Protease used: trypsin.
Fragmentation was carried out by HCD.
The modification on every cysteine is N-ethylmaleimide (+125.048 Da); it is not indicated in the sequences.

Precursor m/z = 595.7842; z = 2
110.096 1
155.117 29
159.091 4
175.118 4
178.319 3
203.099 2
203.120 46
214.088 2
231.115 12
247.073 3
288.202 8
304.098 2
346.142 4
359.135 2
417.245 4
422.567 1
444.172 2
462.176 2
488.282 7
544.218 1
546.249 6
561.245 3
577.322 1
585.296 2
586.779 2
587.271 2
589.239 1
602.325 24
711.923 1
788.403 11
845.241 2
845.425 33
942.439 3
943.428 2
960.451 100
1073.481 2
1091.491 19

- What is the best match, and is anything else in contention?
  1. VMDGWNAELR (confidence 0.99)

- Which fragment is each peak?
  * 175.118 = y1+ +R
* 288.202 = y2+ +L
* 417.245 = y3+ +E
* 488.282 = y4+ +A
* 602.325 = y5+ +N
* 788.403 = y6+ +W
* 845.425 = y7+ +G
* 960.451 = y8+ +D
* 1091.491 = y9+ +M
* 546.249 = y9++
* 231.115 = b2+ +VM
* 346.142 = b3+ +D
* 589.239 = b5+ +GW
* 585.296 = y5-NH3+
* 942.439 = y8-H2O+
* 943.428 = y8-NH3+
* 1073.481 = y9-H2O+
* 203.120 = a2+
* 561.245 = a5+
* 586.779 = parent-H2O++
* 587.271 = parent-NH3++
* 247.073 = internal-MD
* 359.135 = internal-DGW
* 159.091 = imm W

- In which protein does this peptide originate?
  Uncharacterized protein (FGENESH: predicted gene_17.113, A0A0K3CP54, Rhodotorula toruloides), residues 276 to 285 (not unique: other genes encoding it, 1).

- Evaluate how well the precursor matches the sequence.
  The theoretical m/z is 595.7848, which gives an error of -1.0 ppm.

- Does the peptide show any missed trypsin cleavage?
  Missed cleavages: none.

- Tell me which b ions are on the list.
  b2, b3 and b5.